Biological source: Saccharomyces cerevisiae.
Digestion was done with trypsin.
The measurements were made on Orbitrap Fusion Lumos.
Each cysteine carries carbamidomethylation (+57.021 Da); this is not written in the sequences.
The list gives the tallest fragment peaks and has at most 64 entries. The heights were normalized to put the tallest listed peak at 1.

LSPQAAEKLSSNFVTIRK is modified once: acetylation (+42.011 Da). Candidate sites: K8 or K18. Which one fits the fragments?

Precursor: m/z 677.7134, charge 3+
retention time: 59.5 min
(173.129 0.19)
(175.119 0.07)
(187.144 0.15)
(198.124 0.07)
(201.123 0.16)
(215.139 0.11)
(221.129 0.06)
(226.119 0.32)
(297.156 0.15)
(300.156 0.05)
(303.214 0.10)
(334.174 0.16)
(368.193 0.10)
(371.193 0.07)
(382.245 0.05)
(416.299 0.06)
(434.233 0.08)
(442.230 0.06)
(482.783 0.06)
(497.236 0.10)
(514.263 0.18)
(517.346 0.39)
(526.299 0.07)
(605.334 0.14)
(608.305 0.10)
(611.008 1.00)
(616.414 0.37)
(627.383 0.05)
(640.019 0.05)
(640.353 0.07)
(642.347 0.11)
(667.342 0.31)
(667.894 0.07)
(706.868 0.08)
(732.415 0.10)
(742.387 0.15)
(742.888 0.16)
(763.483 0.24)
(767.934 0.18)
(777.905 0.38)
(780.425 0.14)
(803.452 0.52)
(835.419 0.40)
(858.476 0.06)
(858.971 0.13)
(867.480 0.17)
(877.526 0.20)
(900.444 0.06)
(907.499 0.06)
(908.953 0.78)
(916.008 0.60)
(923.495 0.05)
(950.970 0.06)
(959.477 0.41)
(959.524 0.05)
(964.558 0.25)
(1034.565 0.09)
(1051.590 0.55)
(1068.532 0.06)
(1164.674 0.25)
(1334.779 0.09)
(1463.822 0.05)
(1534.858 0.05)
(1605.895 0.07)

The modification must be on K8, not on K18, to fit y4+ at 517.346, y5+ at 616.414 and y9+ at 1051.590. Site assignment: K8 (LSPQAAEK(ac)LSSNFVTIRK).

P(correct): 90%
Fragment annotation: 611.01 y16+++, 916.01 y16++, 1051.59 y9+, 803.45 y14++, 517.35 y4+, 616.41 y5+, 226.12 PQ internal, 667.34 PQAAEK(ac) internal, 964.56 y8+, 1164.67 y10+, 763.48 y6+, 877.53 y7+, 173.13 a2+, 767.93 y13++, 867.48 y15++, 201.12 b2+, 297.16 PQA internal, 187.14 TI-CO internal, 858.97 y15-NH3++, 215.14 TI internal, 497.24 PQAAE internal, 368.19 PQAA internal, 732.42 y12++, 303.21 y2+, 1034.57 y9-NH3+, 1334.78 y11+, 434.23 b8++, 640.35 y17+++ iso1, 526.30 y9++, 371.19 AEK(ac) internal, 1605.90 y14+, 667.89 y11++, 198.12 PQ-CO internal, 858.48 y15-H2O++, 442.23 AAEK(ac) internal, 482.78 y8++, 416.30 y3+, 907.50 y16-NH3++, 1463.82 y12+, 300.16 EK(ac) internal, 1534.86 y13+, 640.02 y17+++, 382.25 y6++, 959.52 y17++